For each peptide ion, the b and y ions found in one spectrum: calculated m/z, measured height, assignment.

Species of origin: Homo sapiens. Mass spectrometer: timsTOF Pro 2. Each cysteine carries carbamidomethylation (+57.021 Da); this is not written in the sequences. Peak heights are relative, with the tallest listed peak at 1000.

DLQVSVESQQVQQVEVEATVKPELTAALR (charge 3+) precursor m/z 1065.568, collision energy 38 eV
357.1768 609 b_3
456.2453 747 b_4
499.8033 689 y_9^2
543.2773 1000 b_5
642.3457 494 b_6
749.4354 563 y_14^2
771.3883 368 b_7
986.4789 402 b_9
991.5495 712 y_18^2
1041.0837 689 y_19^2
1105.1130 448 y_20^2
1114.5375 609 b_10
1212.6583 655 y_22^2
1277.1796 126 y_23^2

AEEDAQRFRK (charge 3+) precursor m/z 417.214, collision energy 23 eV
303.2139 100 y_2
403.2432 201 y_6^2
450.2823 73 y_3
460.7567 131 y_7^2
525.2780 1000 y_8^2
589.7993 502 y_9^2

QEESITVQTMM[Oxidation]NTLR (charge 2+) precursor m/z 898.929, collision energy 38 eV
258.1085 453 b_2
387.1510 477 b_3
389.2507 234 y_3
474.1831 78 b_4
503.2936 227 y_4
587.2672 297 b_5
650.3290 336 y_5
688.3148 383 b_6
781.3695 555 y_6
787.3832 312 b_7
882.4172 648 y_7
915.4418 312 b_8
1010.4758 1000 y_8
1016.4895 406 b_9
1109.5442 352 y_9
1147.5299 391 b_10
1210.5918 188 y_10
1294.5653 102 b_11
1323.6759 453 y_11
1408.6083 523 b_12
1410.7080 398 y_12
1509.6560 414 b_13

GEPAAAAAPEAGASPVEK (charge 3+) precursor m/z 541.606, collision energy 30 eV
276.1554 158 y_2
280.1579 301 y_5^2
284.1241 211 b_3
315.6765 375 y_6^2
355.1612 188 b_4
375.2238 205 y_3
379.7058 152 y_8^2
426.1983 322 b_5
444.2271 71 y_9^2
472.2766 303 y_4
492.7535 185 y_10^2
497.2354 143 b_6
528.2720 226 y_11^2
559.3086 423 y_5
568.2726 292 b_7
630.3457 426 y_6
639.3097 232 b_8
670.3463 116 y_15^2
687.3672 586 y_7
718.8726 113 y_16^2
736.3624 176 b_9
758.4043 1000 y_8
865.4050 30 b_10
887.4469 158 y_9
936.4421 146 b_11
984.4996 354 y_10
993.4636 220 b_12
1055.5367 152 y_11
1126.5739 170 y_12
1197.6110 30 y_13

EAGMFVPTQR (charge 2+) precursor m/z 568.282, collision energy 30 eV
258.1085 145 b_3
303.1775 36 y_2
389.1489 90 b_4
404.2252 109 y_3
501.2780 1000 y_4
536.2173 147 b_5
600.3464 348 y_5
635.2858 158 b_6
747.4148 291 y_6
878.4553 86 y_7
935.4767 158 y_8
1006.5139 102 y_9

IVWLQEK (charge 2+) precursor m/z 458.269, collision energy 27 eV
276.1554 264 y_2
399.2391 187 b_3
404.2140 216 y_3
517.2980 299 y_4
703.3774 1000 y_5
769.4243 122 b_6
802.4457 403 y_6

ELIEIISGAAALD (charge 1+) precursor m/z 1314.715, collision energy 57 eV
243.1339 242 b_2
356.2180 290 b_3
485.2606 472 b_4
517.2617 230 y_6
598.3447 548 b_5
604.2937 258 y_7
711.4287 875 b_6
717.3777 460 y_8
798.4608 302 b_7
830.4618 181 y_9
855.4822 206 b_8
926.5193 629 b_9
959.5044 218 y_10
997.5565 774 b_10
1068.5935 1000 b_11
1072.5885 93 y_11
1181.6776 375 b_12